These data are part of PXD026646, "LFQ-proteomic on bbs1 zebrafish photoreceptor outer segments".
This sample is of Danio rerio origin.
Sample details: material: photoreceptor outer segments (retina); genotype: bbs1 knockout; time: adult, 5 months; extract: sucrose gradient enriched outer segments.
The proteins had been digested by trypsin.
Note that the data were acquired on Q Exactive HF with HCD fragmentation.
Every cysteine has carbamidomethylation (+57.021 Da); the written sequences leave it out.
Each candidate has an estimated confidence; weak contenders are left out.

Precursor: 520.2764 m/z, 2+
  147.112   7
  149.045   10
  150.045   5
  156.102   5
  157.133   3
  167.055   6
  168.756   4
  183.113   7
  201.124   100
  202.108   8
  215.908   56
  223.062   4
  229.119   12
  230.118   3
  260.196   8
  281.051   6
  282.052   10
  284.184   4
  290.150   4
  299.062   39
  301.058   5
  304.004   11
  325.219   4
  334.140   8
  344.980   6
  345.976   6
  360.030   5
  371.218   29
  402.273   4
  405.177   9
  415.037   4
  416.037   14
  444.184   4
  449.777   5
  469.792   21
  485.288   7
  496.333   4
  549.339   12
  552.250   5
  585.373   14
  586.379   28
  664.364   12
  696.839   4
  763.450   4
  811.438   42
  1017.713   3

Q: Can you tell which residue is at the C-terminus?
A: K (lysine).

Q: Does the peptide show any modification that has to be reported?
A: No, there is none to report.

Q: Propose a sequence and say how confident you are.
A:
1. DIFDFAALK: 99%

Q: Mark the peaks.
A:
201.12 → a2
811.44 → y7
229.12 → b2
664.36 → y6
549.34 → y5
405.18 → int DFAA
260.20 → y2
334.14 → int DFA
147.11 → y1
290.15 → int FAA
402.27 → y4

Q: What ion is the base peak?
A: The peak at m/z 201.124 comes from a2, that is, the first 2 residues (DI), charge 1+, minus CO.